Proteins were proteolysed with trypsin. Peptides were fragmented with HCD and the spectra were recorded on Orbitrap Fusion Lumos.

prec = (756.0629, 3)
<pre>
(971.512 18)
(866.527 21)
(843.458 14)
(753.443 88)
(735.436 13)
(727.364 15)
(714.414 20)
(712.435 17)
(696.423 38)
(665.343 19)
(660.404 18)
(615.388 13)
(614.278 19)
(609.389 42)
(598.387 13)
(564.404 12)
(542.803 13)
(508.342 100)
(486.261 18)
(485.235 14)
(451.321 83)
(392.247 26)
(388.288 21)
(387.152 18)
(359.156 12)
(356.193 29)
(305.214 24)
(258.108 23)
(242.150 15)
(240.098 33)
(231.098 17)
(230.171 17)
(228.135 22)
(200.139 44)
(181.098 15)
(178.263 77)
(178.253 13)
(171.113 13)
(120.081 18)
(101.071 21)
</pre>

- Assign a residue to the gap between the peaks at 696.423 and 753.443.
  Difference 57.020, in line with glycine (G) (residue mass 57.021).

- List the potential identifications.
  NLQEEISDLTEQLGSTGK[TMTpro] (0.99)

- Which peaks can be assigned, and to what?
  101.071: imm Q
171.113: int. LG
200.139: a2
228.135: b2
231.098: int. TE
240.098: int. QE-H2O
242.150: int. LQ
258.108: int. QE
305.214: cleaved tag
356.193: b3
359.156: int. TEQ
387.152: int. QEE
451.321: y1
485.235: b4
508.342: y2
609.389: y3
614.278: b5
696.423: y4
727.364: b6
735.436: y5-H2O
753.443: y5
866.527: y6